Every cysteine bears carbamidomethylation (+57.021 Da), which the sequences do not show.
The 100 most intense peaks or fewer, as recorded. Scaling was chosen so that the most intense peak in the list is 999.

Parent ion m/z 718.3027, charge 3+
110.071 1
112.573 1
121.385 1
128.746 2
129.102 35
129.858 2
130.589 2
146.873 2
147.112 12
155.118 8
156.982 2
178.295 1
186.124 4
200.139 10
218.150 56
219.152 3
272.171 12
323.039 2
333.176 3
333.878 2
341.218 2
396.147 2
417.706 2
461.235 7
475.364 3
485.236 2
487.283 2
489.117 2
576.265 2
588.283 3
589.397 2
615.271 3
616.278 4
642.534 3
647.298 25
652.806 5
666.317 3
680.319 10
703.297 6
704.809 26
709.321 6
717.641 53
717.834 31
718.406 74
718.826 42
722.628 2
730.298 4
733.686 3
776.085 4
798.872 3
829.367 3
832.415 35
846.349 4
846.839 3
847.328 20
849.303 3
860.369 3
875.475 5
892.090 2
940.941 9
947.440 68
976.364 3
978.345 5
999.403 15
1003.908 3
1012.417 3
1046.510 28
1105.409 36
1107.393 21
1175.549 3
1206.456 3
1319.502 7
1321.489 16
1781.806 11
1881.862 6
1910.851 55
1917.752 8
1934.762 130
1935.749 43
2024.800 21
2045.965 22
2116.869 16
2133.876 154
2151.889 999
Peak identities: 147.11 y1 +K, 218.15 y2 +A, 333.18 y3 +D, 461.24 y5 +GA, 576.27 y6 +D, 647.30 y7 +A, 832.42 y9 +GK, 947.44 y10 +D, 1046.51 y11 +V, 1175.55 y12 +E, 588.28 y12²⁺, 652.81 y13²⁺ +E, 2024.80 y20, 186.12 b2 +KG, 849.30 b8, 978.35 b9 +E, 1107.39 b10 +E, 1206.46 b11 +V, 1321.49 b12 +D, 846.84 b16²⁺, 129.10 y1-H2O, 200.14 y2-H2O, 1917.75 b19-H2O, 219.15 y2 iso1
Likeliest peptide: KGTGDCS[Formyl]DEEVDGKADGADAK, very low; else KGT[Formyl]GDCSDEEVDGKADGADAK, very low

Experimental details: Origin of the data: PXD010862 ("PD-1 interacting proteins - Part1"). Source species: Mus musculus. Conditions of this sample: material: CD4+ effector T cells; extract: Strep-Tactin affinity purification of PD-1 complexes. Proteins were subjected to digestion with trypsin. Instrument | Orbitrap Fusion Lumos. Fragments with a clear isotope pattern were recalculated as singly charged ions.